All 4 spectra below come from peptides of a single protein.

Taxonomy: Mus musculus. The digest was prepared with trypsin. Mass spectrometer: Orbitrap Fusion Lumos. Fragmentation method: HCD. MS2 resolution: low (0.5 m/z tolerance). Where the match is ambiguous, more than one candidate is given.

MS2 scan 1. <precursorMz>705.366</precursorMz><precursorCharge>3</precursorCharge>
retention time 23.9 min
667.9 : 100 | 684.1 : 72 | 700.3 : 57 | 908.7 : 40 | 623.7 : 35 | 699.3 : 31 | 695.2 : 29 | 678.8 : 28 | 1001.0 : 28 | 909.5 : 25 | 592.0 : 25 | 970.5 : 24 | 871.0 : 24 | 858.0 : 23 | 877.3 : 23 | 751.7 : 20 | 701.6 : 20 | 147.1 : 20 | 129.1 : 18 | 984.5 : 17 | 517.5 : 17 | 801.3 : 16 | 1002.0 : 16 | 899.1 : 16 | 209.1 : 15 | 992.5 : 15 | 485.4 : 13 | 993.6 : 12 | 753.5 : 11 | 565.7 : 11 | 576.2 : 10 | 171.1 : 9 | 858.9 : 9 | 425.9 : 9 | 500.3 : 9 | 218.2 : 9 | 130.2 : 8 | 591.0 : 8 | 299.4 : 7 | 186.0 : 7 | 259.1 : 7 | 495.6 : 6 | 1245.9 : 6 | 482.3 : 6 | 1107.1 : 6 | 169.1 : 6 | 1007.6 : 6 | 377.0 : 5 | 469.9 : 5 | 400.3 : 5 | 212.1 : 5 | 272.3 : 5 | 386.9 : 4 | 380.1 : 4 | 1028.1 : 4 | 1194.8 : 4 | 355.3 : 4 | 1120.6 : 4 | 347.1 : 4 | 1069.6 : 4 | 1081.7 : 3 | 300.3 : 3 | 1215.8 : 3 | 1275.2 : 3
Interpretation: IGQTNVQKPDRHEGFM(+15.99)LK (confidence 99%)
Peak identities: 129.1: y1-H2O | 147.1: y1 | 171.1: b2 | 299.4: b3 | 400.3: b4 | 517.5: y8^2 | 623.7: y10^2 | 667.9: y17^3 | 699.3: prec-H2O^3 | 751.7: y12^2 | 801.3: y13^2 | 858.0: y14^2 | 877.3: y7 | 908.7: y15^2 | 984.5: b17^2 | 1001.0: y17^2 | 1081.7: b10

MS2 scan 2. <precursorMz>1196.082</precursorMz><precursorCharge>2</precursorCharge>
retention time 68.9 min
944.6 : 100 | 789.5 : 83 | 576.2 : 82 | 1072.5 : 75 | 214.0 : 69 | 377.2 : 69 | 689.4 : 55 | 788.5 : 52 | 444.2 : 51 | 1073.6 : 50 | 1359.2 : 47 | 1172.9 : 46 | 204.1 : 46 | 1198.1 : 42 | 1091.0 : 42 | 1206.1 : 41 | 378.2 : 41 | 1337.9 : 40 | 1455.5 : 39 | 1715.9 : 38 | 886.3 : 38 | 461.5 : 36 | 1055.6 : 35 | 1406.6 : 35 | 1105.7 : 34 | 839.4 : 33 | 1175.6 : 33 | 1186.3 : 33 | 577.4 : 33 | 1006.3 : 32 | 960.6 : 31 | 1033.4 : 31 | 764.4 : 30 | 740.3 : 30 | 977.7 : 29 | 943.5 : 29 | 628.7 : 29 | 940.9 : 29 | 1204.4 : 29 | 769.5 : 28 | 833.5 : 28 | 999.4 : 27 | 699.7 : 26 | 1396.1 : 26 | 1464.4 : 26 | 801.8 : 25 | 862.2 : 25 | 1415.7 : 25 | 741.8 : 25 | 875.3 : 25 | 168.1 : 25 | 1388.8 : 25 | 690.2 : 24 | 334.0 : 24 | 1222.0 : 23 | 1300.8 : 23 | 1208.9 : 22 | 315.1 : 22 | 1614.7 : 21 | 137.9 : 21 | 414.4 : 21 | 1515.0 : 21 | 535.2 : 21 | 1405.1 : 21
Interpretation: VNYWNSNVNEVQGVVIDQEGK (confidence 99%)
Peak identities: 204.1: y2 | 214.0: b2 | 315.1: y3-H2O | 377.2: b3 | 461.5: y4 | 535.2: a4 | 576.2: y5 | 577.4: y5 M+1 | 689.4: y6 | 690.2: y6 M+1 | 764.4: b6 | 788.5: y7 | 944.6: y9 | 977.7: b8 | 1072.5: y10 | 1073.6: y10 M+1 | 1300.8: y12

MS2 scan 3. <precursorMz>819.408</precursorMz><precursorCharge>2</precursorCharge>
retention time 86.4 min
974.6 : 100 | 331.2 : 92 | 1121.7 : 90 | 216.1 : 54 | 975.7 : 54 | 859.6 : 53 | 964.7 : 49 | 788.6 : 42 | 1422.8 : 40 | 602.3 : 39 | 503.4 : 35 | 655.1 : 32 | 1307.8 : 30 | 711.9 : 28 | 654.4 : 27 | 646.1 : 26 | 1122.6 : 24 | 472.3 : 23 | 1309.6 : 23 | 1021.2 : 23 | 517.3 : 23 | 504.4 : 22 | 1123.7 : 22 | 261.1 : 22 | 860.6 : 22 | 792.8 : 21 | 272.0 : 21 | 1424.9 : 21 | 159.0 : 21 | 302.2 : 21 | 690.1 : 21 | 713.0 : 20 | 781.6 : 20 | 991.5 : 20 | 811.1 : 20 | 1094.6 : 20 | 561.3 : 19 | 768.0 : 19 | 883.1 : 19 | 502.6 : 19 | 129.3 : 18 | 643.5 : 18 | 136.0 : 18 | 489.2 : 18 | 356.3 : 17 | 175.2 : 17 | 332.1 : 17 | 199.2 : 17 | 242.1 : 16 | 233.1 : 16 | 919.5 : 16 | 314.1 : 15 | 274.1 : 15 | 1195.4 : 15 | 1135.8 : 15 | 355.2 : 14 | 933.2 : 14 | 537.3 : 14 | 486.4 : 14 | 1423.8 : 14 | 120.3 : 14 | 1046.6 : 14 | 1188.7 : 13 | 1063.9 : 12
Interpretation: SQDWFDAWVSKLR (confidence 99%)
Peak identities: 120.3: immonium F | 175.2: y1 | 199.2: b2-NH3 | 216.1: b2 | 314.1: b3-NH3 | 331.2: b3 | 486.4: y4-NH3 | 489.2: a4 | 503.4: y4 | 517.3: b4 | 561.3: y9^2 | 602.3: y5 | 654.4: y10^2 | 711.9: y11^2 | 788.6: y6 | 859.6: y7 | 860.6: y7 M+1 | 974.6: y8 | 975.7: y8 M+1 | 1121.7: y9 | 1122.6: y9 M+1 | 1307.8: y10 | 1422.8: y11 | 1423.8: y11 M+1

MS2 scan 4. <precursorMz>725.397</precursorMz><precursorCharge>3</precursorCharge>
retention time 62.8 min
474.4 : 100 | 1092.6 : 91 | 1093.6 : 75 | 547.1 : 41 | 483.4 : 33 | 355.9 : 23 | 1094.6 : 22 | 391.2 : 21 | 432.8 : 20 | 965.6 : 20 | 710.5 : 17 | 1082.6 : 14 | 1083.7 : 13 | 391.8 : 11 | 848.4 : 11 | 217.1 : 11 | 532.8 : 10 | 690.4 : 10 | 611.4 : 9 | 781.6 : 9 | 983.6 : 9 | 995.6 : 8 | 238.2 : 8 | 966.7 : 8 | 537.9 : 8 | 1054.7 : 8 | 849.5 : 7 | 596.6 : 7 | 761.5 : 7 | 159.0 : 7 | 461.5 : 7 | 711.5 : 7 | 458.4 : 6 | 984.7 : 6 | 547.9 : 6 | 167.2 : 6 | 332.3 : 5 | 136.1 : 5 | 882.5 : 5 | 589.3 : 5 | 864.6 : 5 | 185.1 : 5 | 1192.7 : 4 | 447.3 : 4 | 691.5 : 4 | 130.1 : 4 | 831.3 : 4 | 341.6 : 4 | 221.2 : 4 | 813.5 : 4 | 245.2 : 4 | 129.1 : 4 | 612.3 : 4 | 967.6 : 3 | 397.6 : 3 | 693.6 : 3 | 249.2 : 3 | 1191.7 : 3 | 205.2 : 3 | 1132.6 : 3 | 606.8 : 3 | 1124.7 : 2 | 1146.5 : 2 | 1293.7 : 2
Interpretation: QRLAAAVATTVPFSATMSPVR (confidence 99%)
Peak identities: 355.9: b7^2 | 391.2: b8^2 | 432.8: b9-H2O^2 | 458.4: y4 | 483.4: b10-H2O^2 | 532.8: b11-H2O^2 | 537.9: y10-H2O^2 | 547.1: y10^2 | 589.3: y5 | 596.6: y11^2 | 611.4: b6 | 612.3: b6 M+1 | 690.4: y6 | 691.5: y6 M+1 | 710.5: b7 | 711.5: b7 M+1 | 761.5: y7 | 781.6: b8 | 848.4: y8 | 849.5: y8 M+1 | 864.6: b9-H2O | 882.5: b9 | 965.6: b10-H2O | 966.7: b10-H2O M+1 | 983.6: b10 | 984.7: b10 M+1 | 995.6: y9 | 1082.6: b11 | 1092.6: y10 | 1093.6: y10 M+1 | 1191.7: y11

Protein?
Oxysterol-binding protein-related protein 6 (Osbpl6, Q8BXR9).

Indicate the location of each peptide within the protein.
IGQTNVQKPDRHEGFMLK (78-95), SQDWFDAWVSKLR (165-177), QRLAAAVATTVPFSATMSPVR (345-365), VNYWNSNVNEVQGVVIDQEGK (793-813).

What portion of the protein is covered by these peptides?
8%, that is 73 of 959 residues.